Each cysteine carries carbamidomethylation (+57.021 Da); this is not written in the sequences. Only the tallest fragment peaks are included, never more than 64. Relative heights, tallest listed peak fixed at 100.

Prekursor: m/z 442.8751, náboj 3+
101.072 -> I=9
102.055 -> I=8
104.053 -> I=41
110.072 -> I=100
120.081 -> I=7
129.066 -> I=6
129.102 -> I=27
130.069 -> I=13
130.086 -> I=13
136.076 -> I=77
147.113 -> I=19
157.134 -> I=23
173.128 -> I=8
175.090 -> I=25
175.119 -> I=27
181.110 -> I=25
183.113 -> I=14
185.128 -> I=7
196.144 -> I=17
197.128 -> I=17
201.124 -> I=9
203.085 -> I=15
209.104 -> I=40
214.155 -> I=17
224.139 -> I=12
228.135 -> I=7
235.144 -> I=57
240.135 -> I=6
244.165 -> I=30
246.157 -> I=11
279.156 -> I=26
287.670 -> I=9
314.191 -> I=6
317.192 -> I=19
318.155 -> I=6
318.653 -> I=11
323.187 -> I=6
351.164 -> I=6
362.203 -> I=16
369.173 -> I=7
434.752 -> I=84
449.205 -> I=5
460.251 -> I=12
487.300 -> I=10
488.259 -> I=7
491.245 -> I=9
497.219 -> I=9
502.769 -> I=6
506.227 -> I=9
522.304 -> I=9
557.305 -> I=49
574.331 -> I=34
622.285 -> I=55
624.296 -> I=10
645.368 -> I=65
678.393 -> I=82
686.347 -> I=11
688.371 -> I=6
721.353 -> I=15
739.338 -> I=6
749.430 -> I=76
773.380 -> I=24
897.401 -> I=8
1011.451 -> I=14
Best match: MAINSADHNEPK [90%]
Formula: C54H87N17O20S
Intensity explained: 23%
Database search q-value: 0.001
Cleavage: one end was not made by the enzyme
Fragment assignments: imm E = 102.055; imm M = 104.053; imm H = 110.072; y1-H2O = 129.102; y1-NH3 = 130.086; y1 = 147.113; a2 = 175.090; b2 = 203.085; y2 = 244.165; y8++ = 449.205; y9-H2O++ = 497.219; y9++ = 506.227; y6 = 739.338; y8 = 897.401; y9 = 1011.451

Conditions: The digest was prepared with trypsin. Fragmented using HCD.